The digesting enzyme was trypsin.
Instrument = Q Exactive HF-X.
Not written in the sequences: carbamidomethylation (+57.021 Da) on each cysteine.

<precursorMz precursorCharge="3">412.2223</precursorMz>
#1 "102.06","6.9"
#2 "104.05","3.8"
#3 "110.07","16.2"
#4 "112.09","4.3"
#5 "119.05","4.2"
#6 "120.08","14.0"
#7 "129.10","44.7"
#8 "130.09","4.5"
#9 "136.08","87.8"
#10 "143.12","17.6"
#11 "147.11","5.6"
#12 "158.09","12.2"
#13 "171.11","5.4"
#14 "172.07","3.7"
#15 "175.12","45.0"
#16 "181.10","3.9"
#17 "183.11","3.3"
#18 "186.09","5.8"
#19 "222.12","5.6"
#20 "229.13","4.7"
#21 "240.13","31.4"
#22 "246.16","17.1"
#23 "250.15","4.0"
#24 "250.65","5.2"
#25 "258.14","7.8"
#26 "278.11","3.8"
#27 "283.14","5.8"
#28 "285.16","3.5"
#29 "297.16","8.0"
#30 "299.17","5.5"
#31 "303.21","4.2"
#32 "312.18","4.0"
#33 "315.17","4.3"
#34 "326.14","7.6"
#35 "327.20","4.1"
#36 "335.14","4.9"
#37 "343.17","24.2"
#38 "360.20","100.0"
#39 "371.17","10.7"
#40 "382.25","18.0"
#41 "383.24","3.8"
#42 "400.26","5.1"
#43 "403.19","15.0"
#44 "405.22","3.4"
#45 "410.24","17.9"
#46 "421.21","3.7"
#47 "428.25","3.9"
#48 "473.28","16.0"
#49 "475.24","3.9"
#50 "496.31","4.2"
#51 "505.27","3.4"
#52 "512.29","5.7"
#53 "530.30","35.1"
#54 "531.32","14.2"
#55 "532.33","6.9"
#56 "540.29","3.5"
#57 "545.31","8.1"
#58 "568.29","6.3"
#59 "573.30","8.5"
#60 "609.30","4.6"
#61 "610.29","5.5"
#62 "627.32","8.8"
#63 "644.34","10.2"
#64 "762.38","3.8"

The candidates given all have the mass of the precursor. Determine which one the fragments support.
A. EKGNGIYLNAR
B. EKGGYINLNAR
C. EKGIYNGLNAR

Answer C: EKGIYNGLNAR.

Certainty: high, 99%
Annotated peaks:
ion	m/z
a1	102.06
Imm-R-NH3	112.09
Imm-Y	136.08
internal-GI-CO	143.12
y1-NH3	158.09
internal-GI	171.11
internal-NG	172.07
y1	175.12
internal-NA	186.09
y2-NH3	229.13
b2-H2O	240.13
y2	246.16
b2	258.14
internal-YN	278.11
internal-NGL	285.16
b3-H2O	297.16
internal-LNA	299.17
b3	315.17
internal-YNG	335.14
y3-NH3	343.17
y3	360.20
a4	400.26
b4-H2O	410.24
b4	428.25
y4	473.28
y5	530.30
b5-H2O	573.30
y6-NH3	627.32
b7	762.38